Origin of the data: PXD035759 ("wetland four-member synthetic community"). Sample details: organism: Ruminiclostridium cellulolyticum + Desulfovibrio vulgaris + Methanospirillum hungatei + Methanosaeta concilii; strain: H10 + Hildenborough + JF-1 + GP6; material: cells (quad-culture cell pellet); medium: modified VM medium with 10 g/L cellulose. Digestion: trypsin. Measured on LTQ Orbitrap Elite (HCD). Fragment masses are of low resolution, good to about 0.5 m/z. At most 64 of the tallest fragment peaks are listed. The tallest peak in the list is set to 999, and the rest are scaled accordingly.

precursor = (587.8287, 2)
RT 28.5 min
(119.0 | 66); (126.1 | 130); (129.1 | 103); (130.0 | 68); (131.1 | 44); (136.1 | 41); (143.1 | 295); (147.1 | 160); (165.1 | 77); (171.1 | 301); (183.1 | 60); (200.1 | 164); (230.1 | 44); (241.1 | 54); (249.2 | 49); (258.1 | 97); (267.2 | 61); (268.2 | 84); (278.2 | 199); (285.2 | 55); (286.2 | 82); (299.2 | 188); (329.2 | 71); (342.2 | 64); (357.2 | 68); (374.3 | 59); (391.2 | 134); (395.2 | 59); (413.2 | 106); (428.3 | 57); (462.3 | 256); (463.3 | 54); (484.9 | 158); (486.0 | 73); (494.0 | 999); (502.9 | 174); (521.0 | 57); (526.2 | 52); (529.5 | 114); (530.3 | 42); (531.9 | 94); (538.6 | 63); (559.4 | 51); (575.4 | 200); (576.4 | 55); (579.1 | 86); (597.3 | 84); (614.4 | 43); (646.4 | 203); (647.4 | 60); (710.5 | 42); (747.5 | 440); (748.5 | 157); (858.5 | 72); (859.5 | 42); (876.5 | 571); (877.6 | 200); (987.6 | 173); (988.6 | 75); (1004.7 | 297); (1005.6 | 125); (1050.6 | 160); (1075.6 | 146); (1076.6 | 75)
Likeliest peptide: VAQETALAIMK
Confidence: very high
Molecular formula: C51H91N13O16S
Theoretical neutral mass: 1173.6427 Da
Mass error: +0.1 ppm
Bonds covered: 10 of 10
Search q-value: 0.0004
Source protein: cellulase (Ccel_2337, B8I5D7)
Position in protein: 231-241
Precursor neutral mass: 1173.643 Da
Interpreted peaks:
- 129.1: y1-H2O
- 143.1: a2
- 147.1: y1
- 171.1: b2
- 278.2: y2
- 299.2: b3
- 391.2: y3
- 428.3: b4
- 462.3: y4
- 463.3: y4 13C
- 494.0: y9-H2O^2
- 502.9: y9^2
- 538.6: y10^2
- 575.4: y5
- 576.4: y5 13C
- 579.1: precursor-H2O^2
- 646.4: y6
- 647.4: y6 13C
- 747.5: y7
- 748.5: y7 13C
- 858.5: y8-H2O
- 876.5: y8
- 877.6: y8 13C
- 987.6: y9-NH3
- 988.6: y9-NH3 13C
- 1004.7: y9
- 1005.6: y9 13C
- 1075.6: y10
- 1076.6: y10 13C